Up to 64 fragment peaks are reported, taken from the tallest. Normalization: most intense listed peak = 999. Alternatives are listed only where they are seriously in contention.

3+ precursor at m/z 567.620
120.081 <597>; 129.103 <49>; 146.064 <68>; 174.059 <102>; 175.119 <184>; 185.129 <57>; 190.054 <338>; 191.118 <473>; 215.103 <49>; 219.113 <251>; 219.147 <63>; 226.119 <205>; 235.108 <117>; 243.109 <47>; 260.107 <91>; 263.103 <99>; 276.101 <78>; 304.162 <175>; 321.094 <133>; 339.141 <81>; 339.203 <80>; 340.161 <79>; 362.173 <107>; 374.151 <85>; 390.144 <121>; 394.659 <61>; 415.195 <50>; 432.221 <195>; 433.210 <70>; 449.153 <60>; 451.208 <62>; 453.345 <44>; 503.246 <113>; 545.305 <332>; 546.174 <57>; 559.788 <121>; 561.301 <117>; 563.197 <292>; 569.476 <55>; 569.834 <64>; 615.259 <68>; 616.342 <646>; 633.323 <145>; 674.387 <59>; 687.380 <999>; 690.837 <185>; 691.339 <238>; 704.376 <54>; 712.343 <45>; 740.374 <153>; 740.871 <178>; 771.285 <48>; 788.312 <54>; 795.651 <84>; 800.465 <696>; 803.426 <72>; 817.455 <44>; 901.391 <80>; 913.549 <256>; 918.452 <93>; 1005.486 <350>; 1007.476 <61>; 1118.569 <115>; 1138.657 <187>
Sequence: (ac)-M(ox)MQNPQILAALQER
Posterior probability: 55%
Also possible: (ac)-MM(ox)QNPQILAALQER (40%)
The fragments leave the site open.
Taxon: Homo sapiens
Precursor neutral mass: 1699.838 Da
Peak identities (best match): {"175.119": "y1", "185.129": "int(LA)", "190.054": "b1", "226.119": "int(PQ)", "243.109": "int(QN)", "260.107": "int(MQ)", "304.162": "y2", "321.094": "b2", "339.203": "int(PQI)", "340.161": "int(QNP)", "374.151": "int(MQN)", "415.195": "y3-NH3", "432.221": "y3", "449.153": "b3", "545.305": "y4", "546.174": "b4-NH3", "563.197": "b4", "569.834": "y10++", "616.342": "y5", "687.380": "y6", "771.285": "b6-NH3", "788.312": "b6", "800.465": "y7", "901.391": "b7", "913.549": "y8", "1138.657": "y10"}

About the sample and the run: The sample is from Homo sapiens. The method of fragmentation was HCD.